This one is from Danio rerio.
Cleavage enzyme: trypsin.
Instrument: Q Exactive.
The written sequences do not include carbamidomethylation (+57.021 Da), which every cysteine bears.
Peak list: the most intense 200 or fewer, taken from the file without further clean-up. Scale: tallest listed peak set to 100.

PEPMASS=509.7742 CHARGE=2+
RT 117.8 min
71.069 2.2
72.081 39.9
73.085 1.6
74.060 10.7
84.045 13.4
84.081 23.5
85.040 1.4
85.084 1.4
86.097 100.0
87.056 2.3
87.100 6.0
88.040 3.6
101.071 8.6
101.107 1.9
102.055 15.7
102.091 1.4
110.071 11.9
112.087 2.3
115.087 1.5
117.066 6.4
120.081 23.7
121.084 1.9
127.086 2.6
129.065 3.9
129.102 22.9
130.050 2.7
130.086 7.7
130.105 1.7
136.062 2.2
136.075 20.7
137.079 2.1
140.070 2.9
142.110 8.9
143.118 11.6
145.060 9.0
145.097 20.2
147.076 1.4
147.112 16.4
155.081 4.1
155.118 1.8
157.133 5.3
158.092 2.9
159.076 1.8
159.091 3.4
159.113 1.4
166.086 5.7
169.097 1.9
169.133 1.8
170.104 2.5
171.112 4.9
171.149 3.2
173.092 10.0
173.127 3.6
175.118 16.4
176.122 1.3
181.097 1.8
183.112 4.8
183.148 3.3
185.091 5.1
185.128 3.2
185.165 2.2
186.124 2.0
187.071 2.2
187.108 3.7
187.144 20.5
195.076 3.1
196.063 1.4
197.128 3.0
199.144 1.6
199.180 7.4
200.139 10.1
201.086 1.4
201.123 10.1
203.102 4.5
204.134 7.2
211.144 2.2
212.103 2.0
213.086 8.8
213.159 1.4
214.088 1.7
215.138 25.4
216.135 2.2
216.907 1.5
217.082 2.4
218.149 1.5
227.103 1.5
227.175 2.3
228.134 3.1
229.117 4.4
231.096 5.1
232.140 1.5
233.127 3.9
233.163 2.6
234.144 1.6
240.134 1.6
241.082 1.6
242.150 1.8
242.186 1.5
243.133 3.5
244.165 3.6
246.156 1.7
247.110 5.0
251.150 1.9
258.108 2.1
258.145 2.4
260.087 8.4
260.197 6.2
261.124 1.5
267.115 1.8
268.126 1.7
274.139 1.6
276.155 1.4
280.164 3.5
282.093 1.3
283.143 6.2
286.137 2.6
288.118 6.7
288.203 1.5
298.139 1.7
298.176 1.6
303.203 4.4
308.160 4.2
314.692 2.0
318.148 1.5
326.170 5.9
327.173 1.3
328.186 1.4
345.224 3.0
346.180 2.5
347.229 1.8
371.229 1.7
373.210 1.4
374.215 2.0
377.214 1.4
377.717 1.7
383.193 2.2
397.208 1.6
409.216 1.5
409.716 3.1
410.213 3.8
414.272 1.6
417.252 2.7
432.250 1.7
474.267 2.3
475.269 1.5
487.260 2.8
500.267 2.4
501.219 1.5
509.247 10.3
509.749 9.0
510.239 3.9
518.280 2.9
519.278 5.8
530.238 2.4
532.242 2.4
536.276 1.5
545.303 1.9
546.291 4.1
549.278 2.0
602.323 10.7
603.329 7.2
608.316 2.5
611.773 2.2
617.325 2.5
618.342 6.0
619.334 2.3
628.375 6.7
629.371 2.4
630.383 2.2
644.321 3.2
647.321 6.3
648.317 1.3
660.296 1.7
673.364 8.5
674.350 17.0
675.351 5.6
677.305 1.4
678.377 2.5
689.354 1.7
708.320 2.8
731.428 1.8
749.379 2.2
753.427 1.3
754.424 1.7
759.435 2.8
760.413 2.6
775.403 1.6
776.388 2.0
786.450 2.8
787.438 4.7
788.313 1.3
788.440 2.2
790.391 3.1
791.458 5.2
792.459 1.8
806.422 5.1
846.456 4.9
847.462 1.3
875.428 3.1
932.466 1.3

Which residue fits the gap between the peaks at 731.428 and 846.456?
The peaks are 115.028 apart, matching aspartate (D) with residue mass 115.027.

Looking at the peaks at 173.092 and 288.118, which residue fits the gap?
Observed 115.026, residue mass 115.027, matched to aspartate (D).

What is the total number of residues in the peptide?
It has 10 residues.

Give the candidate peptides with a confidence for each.
TADLVSEVGK
Reliability: 0.99

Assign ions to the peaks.
147.112 → y1
204.134 → y2
303.203 → y3
432.250 → y4
519.278 → y5
618.342 → y6
731.428 → y7
846.456 → y8
173.092 → b2
288.118 → b3
500.267 → b5
129.102 → y1-H2O
130.086 → y1-NH3
186.124 → y2-H2O
187.108 → y2-NH3
155.081 → b2-H2O
383.193 → b4-H2O
74.060 → a1
145.097 → a2
268.126 → EVG-H2O internal
286.137 → EVG internal
328.186 → DLV internal
72.081 → imm. V
84.045 → imm. E-H2O
84.081 → imm. K-NH3
86.097 → imm. L/I
88.040 → imm. D
101.107 → imm. K
102.055 → imm. E
73.085 → imm. V isotope
85.084 → imm. K-NH3 isotope
87.100 → imm. L/I isotope
130.105 → y1-H2O isotope
847.462 → y8 isotope
Likely also present: ETLAGAELGR [z=2] - y1 175.118, b2 231.096, y2 232.140, y3 345.224, y4 474.267, y5 545.303, y6 602.323, y7 673.364, y8 786.450